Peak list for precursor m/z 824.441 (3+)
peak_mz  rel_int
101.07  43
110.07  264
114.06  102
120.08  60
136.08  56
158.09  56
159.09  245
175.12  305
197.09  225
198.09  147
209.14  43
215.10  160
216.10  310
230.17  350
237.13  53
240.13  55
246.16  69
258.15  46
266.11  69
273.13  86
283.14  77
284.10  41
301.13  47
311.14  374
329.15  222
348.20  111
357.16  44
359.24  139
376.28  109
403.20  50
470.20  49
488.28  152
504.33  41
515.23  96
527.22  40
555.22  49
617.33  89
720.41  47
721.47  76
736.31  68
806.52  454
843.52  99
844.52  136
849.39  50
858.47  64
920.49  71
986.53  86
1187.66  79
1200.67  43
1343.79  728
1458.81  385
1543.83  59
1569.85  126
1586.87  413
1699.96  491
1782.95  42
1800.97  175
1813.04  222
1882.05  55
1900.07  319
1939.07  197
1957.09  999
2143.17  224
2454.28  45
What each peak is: 175.12 = y1 +R, 246.16 = y2 +A, 359.24 = y3 +L, 488.28 = y4 +E, 617.33 = y5 +E, 858.47 = y7 +QL, 986.53 = y8 +Q, 1343.79 = y9 +K(tmt), 1458.81 = y10 +D, 1586.87 = y11 +Q, 1699.96 = y12 +L, 1813.04 = y13 +L, 1900.07 = y14 +S, 1957.09 = y15 +G, 2143.17 = y16 +W, 114.06 = b1 +(ac)-A, 215.10 = b2 +T, 329.15 = b3 +N, 515.23 = b4 +W, 158.09 = y1-NH3, 1569.85 = y11-NH3, 1882.05 = y14-H2O, 1939.07 = y15-H2O, 197.09 = b2-H2O, 311.14 = b3-H2O, 555.22 = b5-NH3, 198.09 = int TN-H2O, 216.10 = int TN, 240.13 = int GSL-H2O, 258.15 = int GSL, 273.13 = int NW-CO, 301.13 = int NW, 101.07 = imm Q, 159.09 = imm W, 230.17 = tag ion
Candidate: (ac)-ATNWGSLLQDK(tmt)QQLEELAR
Reliability: very high
Mods: acetylation on the N-terminus and a TMT 6/10/11-plex tag on K11
Formula: C105[13C]4H176N29[15N]O35
Theoretical neutral mass: 2470.3019 Da
Matched intensity: 75%
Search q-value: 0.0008
Protein match: Glutathione synthetase (GSS, P48637)
Protein's organism: Homo sapiens
Measured neutral mass: 2470.301 Da

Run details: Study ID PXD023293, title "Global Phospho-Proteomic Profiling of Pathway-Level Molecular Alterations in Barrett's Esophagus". Sample source (organism): Homo sapiens. Digestion: trypsin. Spectra were acquired on Q Exactive HF-X. Multiply charged fragments may be listed at their singly charged m/z, since the data were charge-deconvoluted.